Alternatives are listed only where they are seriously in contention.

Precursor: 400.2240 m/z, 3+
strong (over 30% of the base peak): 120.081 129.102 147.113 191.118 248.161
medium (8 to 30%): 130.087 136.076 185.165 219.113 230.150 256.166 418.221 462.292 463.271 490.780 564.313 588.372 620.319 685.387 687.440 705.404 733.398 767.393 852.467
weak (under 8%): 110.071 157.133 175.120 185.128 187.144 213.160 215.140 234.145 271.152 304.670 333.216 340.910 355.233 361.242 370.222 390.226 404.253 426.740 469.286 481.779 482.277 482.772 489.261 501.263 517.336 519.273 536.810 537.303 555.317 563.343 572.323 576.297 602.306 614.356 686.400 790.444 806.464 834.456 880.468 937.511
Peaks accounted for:
147.113  y1 +K
248.161  y2 +T
361.242  y3 +L
462.292  y4 +T
563.343  y5 +T
490.780  y8++ +NRF
564.313  y9++ +F
219.113  b2 +AF
489.261  b4 +NR
129.102  y1-H2O
130.087  y1-NH3
230.150  y2-H2O
481.779  y8-H2O++
555.317  y9-H2O++
191.118  a2
187.144  internal-TL-CO
215.140  internal-TL
271.152  internal-NR
418.221  internal-FNR
120.081  immonium F
Possible sequences: {"AFNRFTTLTK": "99%"}
Mods: none
Molecular formula: C55H87N15O15
Theoretical neutral mass: 1197.6506 Da
Observed mass: 1197.650 Da

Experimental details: Sample details: run type: standard. The technique used to fragment the peptides was HCD. No biological sample was used; the peptides were synthesised.